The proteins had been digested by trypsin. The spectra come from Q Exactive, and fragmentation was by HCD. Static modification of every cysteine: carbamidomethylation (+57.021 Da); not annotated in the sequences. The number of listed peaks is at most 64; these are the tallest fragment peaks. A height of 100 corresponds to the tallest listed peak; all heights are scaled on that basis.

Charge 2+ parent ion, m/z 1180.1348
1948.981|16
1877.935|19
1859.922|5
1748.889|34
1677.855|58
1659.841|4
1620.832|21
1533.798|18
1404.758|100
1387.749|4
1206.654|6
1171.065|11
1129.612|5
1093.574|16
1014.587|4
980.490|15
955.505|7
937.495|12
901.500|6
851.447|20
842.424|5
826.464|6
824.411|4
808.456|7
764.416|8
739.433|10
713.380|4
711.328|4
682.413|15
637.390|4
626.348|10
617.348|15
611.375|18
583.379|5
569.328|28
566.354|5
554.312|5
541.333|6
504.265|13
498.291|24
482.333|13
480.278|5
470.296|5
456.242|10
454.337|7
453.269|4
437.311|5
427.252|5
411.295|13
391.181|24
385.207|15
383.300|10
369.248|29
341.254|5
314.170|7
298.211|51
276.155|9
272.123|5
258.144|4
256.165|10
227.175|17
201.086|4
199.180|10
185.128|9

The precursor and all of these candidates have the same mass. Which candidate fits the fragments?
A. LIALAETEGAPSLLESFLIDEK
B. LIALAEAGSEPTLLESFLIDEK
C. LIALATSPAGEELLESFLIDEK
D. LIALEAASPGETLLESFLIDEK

The answer is B. Tally of matched b and y ions: 18 for A, 25 for B, 16 for C and 17 for D.

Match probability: 99%
Labelled peaks: 276.155 is y2+, 391.181 is y3+, 504.265 is y4+, 617.348 is y5+, 764.416 is y6+, 851.447 is y7+, 980.490 is y8+, 1093.574 is y9+, 1206.654 is y10+, 1404.758 is y12+, 1533.798 is y13+, 1620.832 is y14+, 1677.855 is y15+, 1748.889 is y16+, 1877.935 is y17+, 1948.981 is y18+, 227.175 is b2+, 298.211 is b3+, 411.295 is b4+, 482.333 is b5+, 611.375 is b6+, 682.413 is b7+, 739.433 is b8+, 826.464 is b9+, 955.505 is b10+, 258.144 is y2-H2O+, 1659.841 is y15-H2O+, 1859.922 is y17-H2O+, 808.456 is b9-H2O+, 937.495 is b10-H2O+, 199.180 is a2+, 383.300 is a4+, 454.337 is a5+, 583.379 is a6+, 185.128 is IA internal, 201.086 is AE internal, 256.165 is ALA internal, 272.123 is AEA internal, 314.170 is LAE internal, 369.248 is IALA internal, 385.207 is ALAE internal